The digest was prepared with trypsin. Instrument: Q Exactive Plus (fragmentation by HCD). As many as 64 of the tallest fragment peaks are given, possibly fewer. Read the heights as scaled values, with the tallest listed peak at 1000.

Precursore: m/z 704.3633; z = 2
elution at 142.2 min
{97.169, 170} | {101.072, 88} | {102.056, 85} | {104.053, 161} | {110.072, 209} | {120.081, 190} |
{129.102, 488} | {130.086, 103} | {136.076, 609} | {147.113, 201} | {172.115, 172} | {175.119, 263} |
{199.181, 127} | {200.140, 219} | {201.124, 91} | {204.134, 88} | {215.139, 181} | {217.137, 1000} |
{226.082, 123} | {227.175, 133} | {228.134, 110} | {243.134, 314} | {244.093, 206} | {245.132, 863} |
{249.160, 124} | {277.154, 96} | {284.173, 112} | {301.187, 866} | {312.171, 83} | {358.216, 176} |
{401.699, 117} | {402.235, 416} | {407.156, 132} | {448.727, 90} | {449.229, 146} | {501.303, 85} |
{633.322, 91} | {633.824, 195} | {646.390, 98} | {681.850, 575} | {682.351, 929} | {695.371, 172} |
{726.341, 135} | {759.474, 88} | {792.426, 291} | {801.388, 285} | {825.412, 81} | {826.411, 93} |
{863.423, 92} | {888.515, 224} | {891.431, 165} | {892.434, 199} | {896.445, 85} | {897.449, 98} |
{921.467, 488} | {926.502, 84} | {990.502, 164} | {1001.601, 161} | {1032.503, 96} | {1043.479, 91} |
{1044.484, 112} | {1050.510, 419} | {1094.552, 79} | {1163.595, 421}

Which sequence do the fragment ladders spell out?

The neutral mass is 1406.712 Da for the 2+ precursor at m/z 704.3633.

y series, read from the C-terminus, starting from water plus a proton (19.018):
y1 147.113: +128.095 = K
y2 204.134: +57.021 = G
y3 301.187: +97.053 = P
y4 402.235: +101.048 = T
y5 501.303: +99.068 = V
y ion 792.426: +291.123 = a gap that could be Q + Y
y ion 921.467: +129.041 = E
y ion 1050.510: +129.043 = E
y ion 1163.595: +113.085 = L/I
MH+ minus the last y ion: 244.12 = a gap that could be F + P, or L/I + M

b series | from N-terminus | start H+ (1.007):
b2 245.132: +244.125 = a gap that could be F + P, or L/I + M
b3 358.216: +113.084 = L/I

Partial sequence: <244.125>LEE<291.123>VTPGK. Leu and Ile weigh the same, so both are written L.

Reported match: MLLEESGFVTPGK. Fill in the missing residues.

244.125 = ML (calculated 244.125)
291.123 = SGF (calculated 291.122)
The whole peptide comes to 1406.712 Da, against 1406.712 measured.

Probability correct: 99%
Annotation:
mz,ion
102.056,Imm-E
104.053,Imm-M
120.081,Imm-F
129.102,y1-H2O
130.086,y1-NH3
147.113,y1
199.181,internal-LL-CO
201.124,internal-VT
204.134,y2
215.139,internal-LE-CO
217.137,a2
227.175,internal-LL
243.134,internal-LE
245.132,b2
301.187,y3
358.216,b3
402.235,y4
501.303,y5
792.426,y8
921.467,y9
1032.503,y10-H2O
1050.510,y10
1163.595,y11